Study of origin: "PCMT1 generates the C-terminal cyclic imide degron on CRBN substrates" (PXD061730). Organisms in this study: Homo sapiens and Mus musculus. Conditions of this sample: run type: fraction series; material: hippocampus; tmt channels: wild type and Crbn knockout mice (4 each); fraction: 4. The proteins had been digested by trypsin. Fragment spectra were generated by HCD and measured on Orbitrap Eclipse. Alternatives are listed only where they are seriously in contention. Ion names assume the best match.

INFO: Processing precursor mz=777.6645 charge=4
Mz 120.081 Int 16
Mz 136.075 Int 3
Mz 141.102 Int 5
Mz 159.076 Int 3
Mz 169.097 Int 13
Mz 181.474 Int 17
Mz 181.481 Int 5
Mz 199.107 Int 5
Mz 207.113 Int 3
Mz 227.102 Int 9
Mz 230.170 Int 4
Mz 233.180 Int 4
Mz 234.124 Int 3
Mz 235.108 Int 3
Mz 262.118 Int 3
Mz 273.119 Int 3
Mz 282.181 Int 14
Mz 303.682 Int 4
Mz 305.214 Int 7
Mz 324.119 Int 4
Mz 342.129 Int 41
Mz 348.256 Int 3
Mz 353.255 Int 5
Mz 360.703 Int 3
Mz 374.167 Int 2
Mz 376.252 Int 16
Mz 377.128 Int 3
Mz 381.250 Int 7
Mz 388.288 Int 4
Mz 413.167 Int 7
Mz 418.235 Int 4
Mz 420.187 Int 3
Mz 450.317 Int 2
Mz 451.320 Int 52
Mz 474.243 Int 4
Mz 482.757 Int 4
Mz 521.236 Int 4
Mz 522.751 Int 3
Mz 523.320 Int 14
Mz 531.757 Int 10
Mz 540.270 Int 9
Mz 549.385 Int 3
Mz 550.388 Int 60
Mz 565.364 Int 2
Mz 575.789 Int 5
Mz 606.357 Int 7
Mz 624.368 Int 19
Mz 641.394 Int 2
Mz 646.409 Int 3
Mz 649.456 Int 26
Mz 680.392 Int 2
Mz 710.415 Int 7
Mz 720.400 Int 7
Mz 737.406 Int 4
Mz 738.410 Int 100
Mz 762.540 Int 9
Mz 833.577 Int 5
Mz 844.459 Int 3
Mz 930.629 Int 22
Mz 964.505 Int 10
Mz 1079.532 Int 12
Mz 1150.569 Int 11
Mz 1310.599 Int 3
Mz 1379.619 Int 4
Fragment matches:
mz,ion
451.320,y1
550.388,y2
649.456,y3
762.540,y4
833.577,y5
930.629,y6
376.252,b1
523.320,b2
624.368,b3
738.410,b4
964.505,b6
1079.532,b7
1150.569,b8
1310.599,b9
606.357,b3-H2O
720.400,b4-H2O
1379.619,b10-H2O
348.256,a1
710.415,a4
141.102,internal PA-CO
159.076,internal SA
169.097,internal PA
199.107,internal PE-CO
207.113,internal SF-CO
227.102,internal PE
234.124,internal NF-CO
235.108,internal SF
262.118,internal NF
273.119,internal SAN
282.181,internal PAL
324.119,internal PED-H2O
342.129,internal PED
374.167,internal TSAN
381.250,internal PALV
413.167,internal PEDA
420.187,internal SANF
120.081,imm. F
305.214,tag ion
Proposed peptides:
- [TMTpro]-AFTNPEDAC[Carbamidomethyl]SFITSANFPALVVK[TMTpro] - 0.99
Mods: a TMTpro tag on the N-terminus, carbamidomethylation on C9 and a TMTpro tag on K23
Molecular formula: C129[13C]14H221N29[15N]4O41S
Calculated monoisotopic mass: 3106.6295 Da
Error: -0.2 ppm
Intensity explained: 82%
Backbone bonds with an ion: 14 of 22
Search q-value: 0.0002
Protein's organism: Mus musculus
Order not shown by the fragments: P5-E6, S10-F17